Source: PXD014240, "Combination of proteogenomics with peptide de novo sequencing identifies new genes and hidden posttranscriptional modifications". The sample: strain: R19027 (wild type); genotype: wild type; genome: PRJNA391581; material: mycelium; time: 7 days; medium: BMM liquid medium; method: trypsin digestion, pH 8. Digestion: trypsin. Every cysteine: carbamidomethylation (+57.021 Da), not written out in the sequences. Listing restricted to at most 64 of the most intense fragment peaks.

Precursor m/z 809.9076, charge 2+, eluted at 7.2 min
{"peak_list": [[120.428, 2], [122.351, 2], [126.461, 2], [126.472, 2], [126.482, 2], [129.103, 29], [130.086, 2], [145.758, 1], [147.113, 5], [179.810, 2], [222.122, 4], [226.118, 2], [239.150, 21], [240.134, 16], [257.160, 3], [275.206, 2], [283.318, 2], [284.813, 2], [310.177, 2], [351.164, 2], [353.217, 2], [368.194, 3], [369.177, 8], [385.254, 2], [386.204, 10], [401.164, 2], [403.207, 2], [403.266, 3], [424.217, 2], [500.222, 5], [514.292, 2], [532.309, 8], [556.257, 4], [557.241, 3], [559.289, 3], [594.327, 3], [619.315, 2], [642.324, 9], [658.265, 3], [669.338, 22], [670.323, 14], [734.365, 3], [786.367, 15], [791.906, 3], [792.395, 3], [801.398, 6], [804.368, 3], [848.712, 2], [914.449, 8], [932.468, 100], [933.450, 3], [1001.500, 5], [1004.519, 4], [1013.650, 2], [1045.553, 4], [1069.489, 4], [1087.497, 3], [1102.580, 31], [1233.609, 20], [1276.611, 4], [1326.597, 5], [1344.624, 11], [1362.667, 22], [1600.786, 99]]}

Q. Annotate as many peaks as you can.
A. 147.113 (y1 +K), 275.206 (y2 +K), 403.266 (y3 +Q), 532.309 (y4 +E), 734.365 (y6 +SD), 932.468 (y8 +PT), 1045.553 (y9 +L), 1102.580 (y10 +G), 1233.609 (y11 +M), 1362.667 (y12 +E), 257.160 (b2 +QK), 386.204 (b3 +E), 1087.497 (b10), 1344.624 (b12 +EQ), 129.103 (y1-H2O), 130.086 (y1-NH3), 385.254 (y3-H2O), 514.292 (y4-H2O), 914.449 (y8-H2O), 239.150 (b2-H2O), 240.134 (b2-NH3), 368.194 (b3-H2O), 369.177 (b3-NH3), 500.222 (b4-NH3), 556.257 (b5-H2O), 557.241 (b5-NH3), 669.338 (b6-H2O), 670.323 (b6-NH3), 1069.489 (b10-H2O), 1326.597 (b12-H2O), 801.398 (prec-NH3++), 401.164 (int. PTSD), 658.265 (int. PTSDEQ)

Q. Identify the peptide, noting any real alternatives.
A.
1. QKEMGLPTSDEQKK, probability 99%

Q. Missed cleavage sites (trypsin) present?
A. Yes, 2; the enzyme did not cut after K2 and K13.

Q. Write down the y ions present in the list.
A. y1, y2, y3, y4, y6, y8, y9, y10, y11 and y12.

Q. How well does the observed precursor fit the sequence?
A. Theory gives m/z 809.9089; the error is then -1.6 ppm.